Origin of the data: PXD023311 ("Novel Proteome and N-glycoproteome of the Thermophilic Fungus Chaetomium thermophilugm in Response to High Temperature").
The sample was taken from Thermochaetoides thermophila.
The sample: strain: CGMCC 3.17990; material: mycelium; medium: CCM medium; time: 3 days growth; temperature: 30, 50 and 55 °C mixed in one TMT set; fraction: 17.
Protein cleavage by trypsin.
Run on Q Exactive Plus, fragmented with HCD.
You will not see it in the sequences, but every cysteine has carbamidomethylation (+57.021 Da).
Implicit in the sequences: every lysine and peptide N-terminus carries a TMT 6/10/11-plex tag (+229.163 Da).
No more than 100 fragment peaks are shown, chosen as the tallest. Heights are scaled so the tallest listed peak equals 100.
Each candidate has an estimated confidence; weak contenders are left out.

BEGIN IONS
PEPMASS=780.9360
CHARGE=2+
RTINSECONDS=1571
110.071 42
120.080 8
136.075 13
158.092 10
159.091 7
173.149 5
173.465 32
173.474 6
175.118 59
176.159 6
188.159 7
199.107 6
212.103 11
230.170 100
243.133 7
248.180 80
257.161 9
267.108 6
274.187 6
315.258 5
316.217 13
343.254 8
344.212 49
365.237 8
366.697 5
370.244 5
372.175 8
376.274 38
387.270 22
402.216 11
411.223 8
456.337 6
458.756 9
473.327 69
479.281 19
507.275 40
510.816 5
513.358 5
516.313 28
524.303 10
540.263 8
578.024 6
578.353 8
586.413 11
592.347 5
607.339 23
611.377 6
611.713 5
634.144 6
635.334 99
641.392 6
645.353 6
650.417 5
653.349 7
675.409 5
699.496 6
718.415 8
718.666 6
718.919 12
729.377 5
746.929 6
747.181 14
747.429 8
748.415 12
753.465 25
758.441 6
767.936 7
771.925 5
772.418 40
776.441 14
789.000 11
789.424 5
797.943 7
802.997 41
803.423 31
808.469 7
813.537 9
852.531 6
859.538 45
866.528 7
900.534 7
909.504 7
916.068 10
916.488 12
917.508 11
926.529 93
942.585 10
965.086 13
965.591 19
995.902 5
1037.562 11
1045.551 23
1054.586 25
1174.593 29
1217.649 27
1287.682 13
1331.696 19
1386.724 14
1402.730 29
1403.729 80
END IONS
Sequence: NYQPALEELVR
ID confidence: strong, 90%
Other possibilities: n/a
Mods: only the fixed ones | Chemical formula: C67[13C]4H114N17[15N]O21 | Calculated mass: 1559.8510 Da | Precursor mass error: +4.1 ppm | Cleavages seen: 9 of 10 | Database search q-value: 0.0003 | Protein: Putative nucleotide exchange factor (CTHT_0062080, G0SE16) | Location: 196-206 | Protein's organism: Chaetomium thermophilum | Precursor neutral mass: 1559.857 Da
Explained peaks: 175.118 y(1) +R, 274.187 y(2) +V, 387.270 y(3) +L, 516.313 y(4) +E, 645.353 y(5) +E, 758.441 y(6) +L, 926.529 y(8) +PA, 1054.586 y(9) +Q, 1217.649 y(10) +Y, 344.212 b(1) +N, 507.275 b(2) +Y, 635.334 b(3) +Q, 803.423 b(5) +PA, 1045.551 b(7) +LE, 1174.593 b(8) +E, 1287.682 b(9) +L, 158.092 y(1)-NH3, 257.161 y(2)-NH3, 370.244 y(3)-NH3, 909.504 y(8)-NH3, 1037.562 y(9)-NH3, 316.217 a(1), 479.281 a(2), 607.339 a(3), 771.925 precursor-H2O(2+), 772.418 precursor-NH3(2+), 243.133 LE internal, 372.175 LEE internal, 411.223 PALE internal, 540.263 PALEE internal, 653.349 PALEEL internal, 136.075 Imm-Y, 230.170 intact tag